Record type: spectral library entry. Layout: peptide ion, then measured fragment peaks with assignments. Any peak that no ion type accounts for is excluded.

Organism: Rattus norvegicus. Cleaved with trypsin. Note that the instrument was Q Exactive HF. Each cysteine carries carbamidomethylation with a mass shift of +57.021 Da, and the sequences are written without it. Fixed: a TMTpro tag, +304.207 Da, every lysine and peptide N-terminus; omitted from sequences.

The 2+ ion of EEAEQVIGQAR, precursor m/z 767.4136
1) 1533.818(100) (p)
2) 990.506(7) (b6)
3) 891.437(7) (b5)
4) 1100.569(6) (y10)
5) 971.527(6) (y9)
6) 771.447(6) (y7)
7) 175.119(6) (y1)
8) 763.379(4) (b4)
9) 434.257(3) (b1)
10) 1103.591(3) (b7)
11) 634.336(2) (b3)
12) 563.299(2) (b2)
13) 900.489(2) (y8)
14) 758.408(2) (p-H2O 2+)
15) 431.236(2) (y4)
16) 544.319(2) (y5)
17) 305.214(2) (tag ion)
18) 229.129(1) (y2-NH3)
19) 643.389(1) (y6)
20) 1160.610(1) (b8)
Match confidence: 99%

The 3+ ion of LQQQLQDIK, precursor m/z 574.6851
1) 546.358(100) (b2)
2) 418.299(81) (b1)
3) 451.320(75) (y1)
4) 674.416(58) (b3)
5) 802.474(56) (b4)
6) 679.432(42) (y3)
7) 564.404(35) (y2)
8) 807.490(24) (y4)
9) 790.464(17) (y4-NH3)
10) 305.215(17) (tag ion)
11) 915.558(12) (b5)
12) 390.304(12) (a1)
13) 789.479(10) (y4-H2O)
14) 774.480(8) (a4)
15) 785.449(8) (b4-NH3)
16) 920.573(8) (y5)
17) 242.150(7) (int QL)
18) 257.125(7) (int QQ)
19) 244.093(6) (int QD)
20) 646.421(6) (a3)
21) 357.177(5) (int LQD)
22) 657.390(4) (b3-NH3)
23) 1158.645(4) (b7)
24) 518.363(3) (a2)
Match confidence: 99%

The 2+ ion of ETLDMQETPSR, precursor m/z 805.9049
1) 1610.801(100) (p)
2) 848.392(30) (y7)
3) 763.416(15) (b4)
4) 460.251(9) (y4)
5) 1177.551(9) (y10)
6) 342.177(7) (y3-NH3)
7) 175.119(6) (y1)
8) 1151.556(6) (b7)
9) 434.257(5) (b1)
10) 359.204(5) (y3)
11) 796.899(4) (p-H2O 2+)
12) 305.214(3) (tag ion)
13) 894.456(3) (b5)
14) 963.420(3) (y8)
15) 1252.610(3) (b8)
16) 1076.505(2) (y9)
17) 535.306(2) (b2)
18) 648.390(2) (b3)
19) 946.391(2) (y8-NH3)
20) 589.296(2) (y5)
21) 406.263(2) (a1)
22) 717.352(1) (y6)
23) 1234.591(1) (b8-H2O)
24) 112.087(1) (imm R-NH3)
25) 443.224(1) (y4-NH3)
26) 245.124(1) (y2-NH3)
Match confidence: 99%

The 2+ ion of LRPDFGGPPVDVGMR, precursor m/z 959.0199
1) 1455.793(100) (b11)
2) 462.249(76) (y4)
3) 1131.562(47) (y11)
4) 786.479(46) (b4)
5) 1343.642(18) (y13)
6) 175.119(15) (y1)
7) 950.016(12) (p-H2O 2+)
8) 574.400(9) (b2)
9) 806.444(8) (b13 2+)
10) 305.215(7) (tag ion)
11) 1714.928(7) (a14)
12) 1047.592(6) (b7)
13) 418.299(6) (b1)
14) 1742.915(6) (b14)
15) 1554.858(6) (b12)
16) 1438.766(5) (b11-NH3)
17) 870.449(5) (y8)
Match confidence: 99%